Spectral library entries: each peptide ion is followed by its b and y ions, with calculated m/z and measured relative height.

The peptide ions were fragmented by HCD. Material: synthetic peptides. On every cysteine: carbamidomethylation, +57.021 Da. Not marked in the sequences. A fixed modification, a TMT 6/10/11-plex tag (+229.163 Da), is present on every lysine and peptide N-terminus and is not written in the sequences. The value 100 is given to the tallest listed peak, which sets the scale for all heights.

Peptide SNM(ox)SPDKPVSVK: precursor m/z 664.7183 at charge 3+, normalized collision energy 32
317.202 3 b1
376.276 7 y1
431.245 3 b2
475.344 3 y2
558.381 100 y6++
562.376 9 y3
578.281 2 b3
617.829 19 b7++
661.445 3 y4
666.355 2 b8++
707.937 6 y9++
715.889 5 b9++
758.497 20 y5
781.455 1 y10++
808.940 3 b11++
838.476 3 y11++
877.392 26 b6

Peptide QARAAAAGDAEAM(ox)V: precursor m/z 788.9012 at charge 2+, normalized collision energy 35
265.122 17 y2
336.159 6 y3
358.229 4 b1
429.266 2 b2
435.261 3 b7++
463.772 3 b8++
521.286 85 b9++
556.804 16 b10++
585.367 2 b3
621.325 100 b11++
656.844 83 b12++
727.441 3 b5
730.362 16 b13++
798.478 3 b6
869.515 2 b7
926.537 2 b8
1041.564 21 b9
1112.601 7 b10
1241.644 18 b11
1312.681 10 b12

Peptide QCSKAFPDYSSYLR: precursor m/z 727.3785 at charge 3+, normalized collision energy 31
120.081 1 imm(F)
175.119 39 y1
288.203 18 y2
358.229 14 b1
481.778 17 b4++
500.740 4 y8++
517.297 34 b5++
538.298 4 y4
590.831 85 b6++
605.291 4 b3
625.330 5 y5
696.871 100 b8++
778.403 9 b9++
788.394 67 y6
821.919 12 b10++
831.938 4 y12++
865.435 24 b11++
903.421 5 y7
911.953 18 y13++
946.966 26 b12++
1000.473 51 y8
1003.508 19 b13++
1033.586 3 b5
1147.542 11 y9
1180.655 3 b6
1218.579 9 y10

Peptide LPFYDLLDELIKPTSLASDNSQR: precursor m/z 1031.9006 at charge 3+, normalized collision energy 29
175.119 9 y1
303.178 2 y2
343.254 100 b1
390.210 2 y3
440.307 2 b2
504.252 41 y4
587.375 5 b3
619.279 3 y5
706.311 4 y6
766.915 20 y12++
777.349 5 y7
823.457 7 y13++
865.466 24 b5
879.999 9 y14++
890.433 3 y8
944.521 27 y15++
960.068 45 b12++
977.465 4 y9
1002.034 4 y16++
1058.576 6 y17++
1078.512 4 y10
1091.634 4 b7
1115.118 13 y18++
1159.177 4 b16++
1172.631 5 y19++
1175.565 63 y11
1206.661 17 b8
1254.163 3 y20++
1295.725 11 b19++
1335.703 8 b9
1376.224 38 y22++
1448.787 8 b10
1532.823 12 y12
1561.871 6 b11
1645.907 4 y13
1888.034 3 y15

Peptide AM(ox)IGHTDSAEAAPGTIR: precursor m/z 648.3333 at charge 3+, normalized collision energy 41
175.119 63 y1
272.166 12 y5++
288.203 10 y2
301.207 38 b1
378.207 28 b5++
389.251 5 y3
428.731 12 b6++
446.272 15 y4
448.243 55 b2
486.245 32 b7++
529.761 18 b8++
543.325 100 y5
561.327 23 b3
565.279 7 b9++
614.362 42 y6
618.348 77 b4
629.800 10 b10++
665.319 3 b11++
685.399 83 y7
755.407 8 b5
814.442 50 y8
885.479 33 y9
972.511 55 y10
1087.538 35 y11
1188.585 23 y12
1382.666 2 y14

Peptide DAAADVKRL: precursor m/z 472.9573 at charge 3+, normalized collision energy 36
345.197 14 b1
372.768 100 y4++
416.234 14 b2
487.271 24 b3
536.837 19 y8++
558.308 14 b4
565.335 14 b7++
673.335 62 b5

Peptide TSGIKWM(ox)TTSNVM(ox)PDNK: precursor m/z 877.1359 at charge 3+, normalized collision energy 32
331.218 15 b1
351.703 5 y4++
376.276 15 y1
425.221 5 y5++
473.310 15 b5++
490.319 65 y2
566.350 10 b6++
588.355 10 b4
605.346 5 y3
639.868 10 b7++
690.391 5 b8++
702.398 100 y4
740.915 15 b9++
784.431 15 b10++
841.453 50 b11++
849.434 20 y5
890.987 30 b12++
945.613 5 b5
964.505 15 b13++
1070.545 5 b15++